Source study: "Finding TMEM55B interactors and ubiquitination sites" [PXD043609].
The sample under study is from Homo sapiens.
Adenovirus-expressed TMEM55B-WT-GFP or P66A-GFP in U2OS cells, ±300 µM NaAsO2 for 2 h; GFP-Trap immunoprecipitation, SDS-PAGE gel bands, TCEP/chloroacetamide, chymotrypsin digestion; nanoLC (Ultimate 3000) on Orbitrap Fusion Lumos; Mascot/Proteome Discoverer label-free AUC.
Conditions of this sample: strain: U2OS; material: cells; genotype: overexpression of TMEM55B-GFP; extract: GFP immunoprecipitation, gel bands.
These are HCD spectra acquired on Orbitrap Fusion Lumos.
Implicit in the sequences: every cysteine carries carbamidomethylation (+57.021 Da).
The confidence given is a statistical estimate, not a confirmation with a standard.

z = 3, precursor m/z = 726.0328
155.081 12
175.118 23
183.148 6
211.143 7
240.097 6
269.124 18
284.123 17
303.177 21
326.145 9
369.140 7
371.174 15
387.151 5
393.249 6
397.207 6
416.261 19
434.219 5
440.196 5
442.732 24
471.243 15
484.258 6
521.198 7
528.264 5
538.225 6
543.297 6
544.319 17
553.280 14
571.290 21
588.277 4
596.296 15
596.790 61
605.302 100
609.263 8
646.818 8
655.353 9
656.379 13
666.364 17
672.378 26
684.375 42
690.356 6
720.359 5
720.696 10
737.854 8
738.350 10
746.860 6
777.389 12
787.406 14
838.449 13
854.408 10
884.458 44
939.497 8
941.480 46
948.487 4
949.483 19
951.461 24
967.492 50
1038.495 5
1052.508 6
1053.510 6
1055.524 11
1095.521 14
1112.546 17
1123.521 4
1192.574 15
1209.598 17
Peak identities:
- y11++, 605.302
- y11-NH3++, 596.790
- b9, 967.492
- y8, 941.480
- y7, 884.458
- b6, 684.375
- y5, 672.378
- y7++, 442.732
- y1, 175.118
- b5, 571.290
- y2, 303.177
- y3, 416.261
- b9-H2O, 949.483
- internal-PGN, 269.124
- y11, 1209.598
- y4, 544.319
- y10, 1112.546
- b6-H2O, 666.364
- internal-PGE, 284.123
- internal-PLC, 371.174
- y8++, 471.243
- y11-NH3, 1192.574
- y11-H2O++, 596.296
- b5-H2O, 553.280
- y10-NH3, 1095.521
- y6, 787.406
- a6, 656.379
- b8, 838.449
- internal-PG, 155.081
- y9, 1055.524
- y14-NH3++, 738.350
- prec-NH3+++ 13C, 720.696
- internal-PGNG, 326.145
- y5-NH3, 655.353
- y14-H2O++, 737.854
- a9, 939.497
- b2, 211.143
- internal-PGNGPD, 538.225
- a2, 183.148
- y14++, 746.860
- internal-LPGE, 397.207
- a5, 543.297
- b4, 484.258
- prec-NH3+++, 720.359
- y9-NH3, 1038.495
- y9++, 528.264
- y7-NH3++, 434.219
Peptide: LPLCSLPGEPGNGPDQQLQR (confidence 98%)
Mods: only the fixed ones
Formula: C92H150N28O31S
Matched intensity: 87%
Bonds covered: 16 of 19
From protein: Ataxin-7-like protein 3B (ATXN7L3B, Q96GX2)
Observed mass: 2175.077 Da